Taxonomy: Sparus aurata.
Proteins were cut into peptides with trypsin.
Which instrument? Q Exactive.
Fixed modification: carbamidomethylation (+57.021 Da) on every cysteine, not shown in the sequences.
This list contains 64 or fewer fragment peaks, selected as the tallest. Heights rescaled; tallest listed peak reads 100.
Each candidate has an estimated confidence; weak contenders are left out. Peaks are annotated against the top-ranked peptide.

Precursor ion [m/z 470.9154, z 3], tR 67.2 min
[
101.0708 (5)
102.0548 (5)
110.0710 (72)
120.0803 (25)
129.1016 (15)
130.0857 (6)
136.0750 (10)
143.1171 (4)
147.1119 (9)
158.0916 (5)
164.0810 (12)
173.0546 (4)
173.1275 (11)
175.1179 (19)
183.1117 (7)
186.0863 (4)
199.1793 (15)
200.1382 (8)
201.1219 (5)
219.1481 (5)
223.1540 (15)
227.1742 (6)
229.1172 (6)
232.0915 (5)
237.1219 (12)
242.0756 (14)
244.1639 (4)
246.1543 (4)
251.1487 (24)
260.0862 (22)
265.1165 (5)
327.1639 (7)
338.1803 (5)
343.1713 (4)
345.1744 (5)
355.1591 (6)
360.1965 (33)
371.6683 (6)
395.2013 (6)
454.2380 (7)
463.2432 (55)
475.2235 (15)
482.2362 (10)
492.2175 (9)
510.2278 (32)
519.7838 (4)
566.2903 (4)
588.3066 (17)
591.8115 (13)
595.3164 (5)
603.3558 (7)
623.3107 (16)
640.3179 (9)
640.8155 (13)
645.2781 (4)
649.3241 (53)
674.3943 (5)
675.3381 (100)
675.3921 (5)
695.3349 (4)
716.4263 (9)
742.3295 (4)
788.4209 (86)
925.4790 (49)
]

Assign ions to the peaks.
mz,ion
175.1179,y1
246.1543,y2
360.1965,y3
475.2235,y4
588.3066,y5
675.3381,y6
788.4209,y7
925.4790,y8
463.2432,y8++
519.7838,y9++
591.8115,y11++
649.3241,y12++
229.1172,b2
623.3107,b6
158.0916,y1-NH3
343.1713,y3-NH3
454.2380,y8-H2O++
640.3179,y12-H2O++
640.8155,y12-NH3++
355.1591,b4-H2O
201.1219,a2
595.3164,a6
173.0546,int N[Deamidated]G
186.0863,int NA
223.1540,int IH-CO
242.0756,int N[Deamidated]GS-H2O
251.1487,int IH
260.0862,int N[Deamidated]GS
338.1803,int SIH
395.2013,int GSIH
110.0710,H immonium

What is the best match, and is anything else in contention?
LN[Deamidated]GSIHLSIDNAR
How sure: 0.99

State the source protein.
Keratin, type I cytoskeletal 13-like (LOC115575999, A0A671WD09), residues 153 to 165.

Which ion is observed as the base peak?
The identity of the m/z 675.3381 peak is y6: the last 6 residues (SIDNAR), charge 1+.